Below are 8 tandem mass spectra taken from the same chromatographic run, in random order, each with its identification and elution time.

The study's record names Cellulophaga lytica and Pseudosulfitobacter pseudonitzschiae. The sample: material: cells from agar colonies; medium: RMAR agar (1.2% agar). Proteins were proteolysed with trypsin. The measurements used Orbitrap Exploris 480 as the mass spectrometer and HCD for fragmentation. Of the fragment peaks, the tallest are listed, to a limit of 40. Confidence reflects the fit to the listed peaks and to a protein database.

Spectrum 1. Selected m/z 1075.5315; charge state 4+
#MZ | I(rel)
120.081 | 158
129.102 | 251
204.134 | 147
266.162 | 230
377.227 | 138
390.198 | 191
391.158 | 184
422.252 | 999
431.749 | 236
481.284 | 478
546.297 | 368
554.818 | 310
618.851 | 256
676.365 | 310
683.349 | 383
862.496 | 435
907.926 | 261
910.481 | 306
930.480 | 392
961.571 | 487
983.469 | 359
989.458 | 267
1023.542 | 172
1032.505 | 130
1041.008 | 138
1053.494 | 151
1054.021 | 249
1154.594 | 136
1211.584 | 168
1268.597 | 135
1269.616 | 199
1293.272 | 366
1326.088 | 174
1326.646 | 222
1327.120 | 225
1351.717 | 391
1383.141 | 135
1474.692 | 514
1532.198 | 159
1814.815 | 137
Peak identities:
b4	422.252
y27 2+	1474.692
b9	961.571
b9 2+	481.284
b8	862.496
b12	1351.717
y7	683.349
y6	546.297
y35 3+	1293.272
y27 3+	983.469
b10 2+	554.818
b12 2+	676.365
y9	910.481
y18 2+	989.458
y17 2+	907.926
b11 2+	618.851
y1-H2O	129.102
b8 2+	431.749
b2	266.162
y12	1269.616
y4	390.198
int FQD	391.158
y24 2+	1326.088
y10	1023.542
y28 2+	1532.198
Imm-F	120.081
y19 2+	1053.494
y2	204.134
b19 2+	1041.008
y17	1814.815
y11	1154.594
y23 2+	1268.597
b19-NH3 2+	1032.505
Rank 1: KHGVPPFVVFQDPSIDDMALKYPTSMEDMLNIHGVGEGK (99%)
Retention time: 43.1 min

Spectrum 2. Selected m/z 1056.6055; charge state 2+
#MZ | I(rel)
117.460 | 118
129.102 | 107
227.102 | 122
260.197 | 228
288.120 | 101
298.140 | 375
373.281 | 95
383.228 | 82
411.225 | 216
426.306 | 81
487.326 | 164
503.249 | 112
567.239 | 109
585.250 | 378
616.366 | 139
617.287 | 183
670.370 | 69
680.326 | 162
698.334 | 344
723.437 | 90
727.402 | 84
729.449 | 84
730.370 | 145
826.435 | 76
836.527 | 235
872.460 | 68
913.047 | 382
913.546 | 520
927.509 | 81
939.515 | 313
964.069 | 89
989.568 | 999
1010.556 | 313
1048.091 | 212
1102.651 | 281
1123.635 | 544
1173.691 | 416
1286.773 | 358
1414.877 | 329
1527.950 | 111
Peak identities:
y8	989.568
b11	1123.635
y16 2+ M+1	913.546
y10	1173.691
y16 2+	913.047
b6	585.250
int PEA	298.140
y11	1286.773
b7	698.334
y12	1414.877
b10	1010.556
b9	939.515
y9	1102.651
y2	260.197
int PEAI	411.225
p-NH3 2+	1048.091
y4	487.326
b7-H2O	680.326
y5	616.366
int PE	227.102
int PYIE	503.249
y13	1527.950
b6-H2O	567.239
y1-H2O	129.102
b3	288.120
y3	373.281
y6	729.449
int AIKL	426.306
b8	826.435
Rank 1: DATPEAIKLAIPYIENILK (99%)
Retention time: 56.2 min

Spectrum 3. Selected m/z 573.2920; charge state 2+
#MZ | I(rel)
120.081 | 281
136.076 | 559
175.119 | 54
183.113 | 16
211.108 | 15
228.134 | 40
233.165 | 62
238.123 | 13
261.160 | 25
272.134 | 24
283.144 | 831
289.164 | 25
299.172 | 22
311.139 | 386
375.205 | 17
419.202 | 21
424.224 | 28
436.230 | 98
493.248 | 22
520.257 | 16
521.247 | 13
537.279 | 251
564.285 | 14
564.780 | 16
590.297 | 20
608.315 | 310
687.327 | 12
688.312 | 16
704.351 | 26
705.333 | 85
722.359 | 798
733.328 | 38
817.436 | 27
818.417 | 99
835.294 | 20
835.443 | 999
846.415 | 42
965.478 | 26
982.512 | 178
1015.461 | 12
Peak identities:
y7	835.443
a2	283.144
y6	722.359
Imm-Y	136.076
b2	311.139
y5	608.315
Imm-F	120.081
y4	537.279
y8	982.512
y7-NH3	818.417
y3	436.230
y6-NH3	705.333
int FL-CO	233.165
y1	175.119
int LN	228.134
b3	424.224
y7-H2O	817.436
y6-H2O	704.351
y8-NH3	965.478
y2	289.164
int FL	261.160
y2-NH3	272.134
int LNA	299.172
y3-NH3	419.202
int FLN	375.205
b4-H2O	520.257
p-NH3 2+	564.780
p-H2O 2+	564.285
Rank 1: YFLNATFNR (99%)
Retention time: 31.0 min

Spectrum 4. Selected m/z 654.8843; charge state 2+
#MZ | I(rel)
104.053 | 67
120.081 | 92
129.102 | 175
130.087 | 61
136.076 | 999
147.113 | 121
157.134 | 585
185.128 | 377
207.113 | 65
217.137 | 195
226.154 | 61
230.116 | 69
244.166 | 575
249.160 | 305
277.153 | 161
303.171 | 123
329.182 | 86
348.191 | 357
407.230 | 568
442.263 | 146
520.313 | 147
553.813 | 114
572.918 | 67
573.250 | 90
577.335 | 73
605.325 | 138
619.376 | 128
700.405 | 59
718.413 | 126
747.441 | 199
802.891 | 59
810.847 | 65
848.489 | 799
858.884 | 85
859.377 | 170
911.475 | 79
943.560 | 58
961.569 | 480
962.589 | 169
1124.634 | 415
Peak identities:
Imm-Y	136.076
y7	848.489
a2	157.134
y2	244.166
y3	407.230
y8	961.569
y9	1124.634
b2	185.128
b3	348.191
int LY-CO	249.160
y6	747.441
y1-H2O	129.102
int LY	277.153
y4	520.313
int LTQV	442.263
y5	619.376
y1	147.113
y9-H2O 2+	553.813
int TQV	329.182
y1-NH3	130.087
y2-H2O	226.154
y8-H2O	943.560
Rank 1: ALYLTQVLYPK (99%)
Retention time: 37.4 min

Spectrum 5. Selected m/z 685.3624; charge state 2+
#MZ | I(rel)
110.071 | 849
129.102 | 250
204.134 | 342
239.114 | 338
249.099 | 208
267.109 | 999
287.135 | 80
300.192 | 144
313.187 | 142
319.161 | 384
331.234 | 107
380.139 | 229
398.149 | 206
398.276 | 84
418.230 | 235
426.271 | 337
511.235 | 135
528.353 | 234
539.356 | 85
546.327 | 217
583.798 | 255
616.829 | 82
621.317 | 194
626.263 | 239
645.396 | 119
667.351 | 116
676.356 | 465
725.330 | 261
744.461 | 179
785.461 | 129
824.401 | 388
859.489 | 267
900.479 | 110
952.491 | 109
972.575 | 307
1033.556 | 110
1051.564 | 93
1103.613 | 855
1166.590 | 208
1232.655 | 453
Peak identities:
b2	267.109
y10	1103.613
Imm-H	110.071
p-H2O 2+	676.356
y11	1232.655
b7	824.401
y3	319.161
y2	204.134
a2	239.114
y9	972.575
y8	859.489
b6	725.330
b10 2+	583.798
y1-H2O	129.102
b5	626.263
y4	418.230
b3-H2O	380.139
y5	546.327
b2-H2O	249.099
b10	1166.590
b3	398.149
y7	744.461
b4	511.235
y6	645.396
b9-H2O	1033.556
b8	952.491
b9	1051.564
y11 2+	616.829
Rank 1: HEMLDVVKVDGK (99%)
Retention time: 20.4 min

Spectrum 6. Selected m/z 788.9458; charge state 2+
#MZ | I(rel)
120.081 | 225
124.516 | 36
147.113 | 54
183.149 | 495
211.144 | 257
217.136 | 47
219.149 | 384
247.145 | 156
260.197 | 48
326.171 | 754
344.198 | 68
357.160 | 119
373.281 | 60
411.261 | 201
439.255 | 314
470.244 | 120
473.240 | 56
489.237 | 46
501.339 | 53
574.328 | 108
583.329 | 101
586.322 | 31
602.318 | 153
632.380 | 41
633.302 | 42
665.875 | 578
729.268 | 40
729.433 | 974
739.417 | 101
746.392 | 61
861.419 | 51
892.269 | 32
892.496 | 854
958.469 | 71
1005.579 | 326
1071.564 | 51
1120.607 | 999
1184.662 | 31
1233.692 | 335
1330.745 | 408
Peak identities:
y9	1120.607
y6	729.433
y7	892.496
int PLD	326.171
y11 2+	665.875
int PL-CO	183.149
y11	1330.745
a2	219.149
y10	1233.692
y8	1005.579
int PLDI	439.255
int PL	211.144
Imm-F	120.081
b2	247.145
int PLDIY	602.318
int PMQL	470.244
int PMQ	357.160
y12 2+	739.417
int PMQLL	583.329
b3	344.198
y3	373.281
int FPLD	473.240
y1	147.113
y4	501.339
y2	260.197
int DIYP	489.237
y5	632.380
Rank 1: VFPLDIYPMQLLK (99%)
Retention time: 51.7 min

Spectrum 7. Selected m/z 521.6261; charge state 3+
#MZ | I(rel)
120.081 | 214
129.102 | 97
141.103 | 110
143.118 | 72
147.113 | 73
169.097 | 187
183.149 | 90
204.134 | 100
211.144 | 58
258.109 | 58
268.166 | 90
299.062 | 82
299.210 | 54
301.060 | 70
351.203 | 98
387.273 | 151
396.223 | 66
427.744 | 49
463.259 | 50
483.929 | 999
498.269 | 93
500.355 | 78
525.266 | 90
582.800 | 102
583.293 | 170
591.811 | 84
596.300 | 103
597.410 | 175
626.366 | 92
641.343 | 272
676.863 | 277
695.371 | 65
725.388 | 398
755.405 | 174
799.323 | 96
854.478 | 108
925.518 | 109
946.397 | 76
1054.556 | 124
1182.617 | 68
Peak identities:
y13 3+	483.929
y13 2+	725.388
y12 2+	676.863
y11 2+	641.343
Imm-F	120.081
int PA	169.097
y6	755.405
y10-NH3 2+	583.293
y9	1054.556
int PA-CO	141.103
y8	925.518
y7	854.478
int PAVQEA	596.300
y10-H2O 2+	582.800
y2	204.134
y3	351.203
y1-H2O	129.102
y4	498.269
y5	626.366
int PAVQE	525.266
a2	183.149
int PAV	268.166
y10 2+	591.811
y1	147.113
y10	1182.617
int PAVQ	396.223
int QE	258.109
b2	211.144
y8 2+	463.259
y7 2+	427.744
Rank 1: IPAVQEAVEKFFGK (99%)
Retention time: 45.2 min

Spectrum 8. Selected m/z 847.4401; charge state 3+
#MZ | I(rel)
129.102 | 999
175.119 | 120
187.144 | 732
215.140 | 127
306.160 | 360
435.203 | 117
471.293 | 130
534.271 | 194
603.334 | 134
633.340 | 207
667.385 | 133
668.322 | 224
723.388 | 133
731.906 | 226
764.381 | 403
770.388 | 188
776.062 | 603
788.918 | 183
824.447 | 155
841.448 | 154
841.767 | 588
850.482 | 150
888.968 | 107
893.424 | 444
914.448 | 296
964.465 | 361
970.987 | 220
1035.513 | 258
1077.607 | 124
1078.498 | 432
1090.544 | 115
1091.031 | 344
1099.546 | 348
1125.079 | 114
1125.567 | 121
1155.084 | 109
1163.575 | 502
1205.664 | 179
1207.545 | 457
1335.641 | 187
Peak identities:
a2	187.144
y19 3+	776.062
p-NH3 3+	841.767
y10	1207.545
y7	893.424
y9	1078.498
y6	764.381
y8	964.465
y2	306.160
y18 2+	1099.546
y18-NH3 2+	1091.031
y15 2+	914.448
y17 2+	1035.513
b12 2+	731.906
y11 2+	668.322
y16 2+	970.987
y5	633.340
y4	534.271
y11	1335.641
b10	1205.664
b14 2+	824.447
b7	850.482
b10 2+	603.334
b11 2+	667.385
b12-NH3 2+	723.388
b4	471.293
b2	215.140
b9	1077.607
y1	175.119
y3	435.203
y18-H2O 2+	1090.544
y19-NH3 2+	1155.084
b15 2+	888.968
Rank 1: TIKQELHNLQKENAEMVVEMR (99%)
Retention time: 29.0 min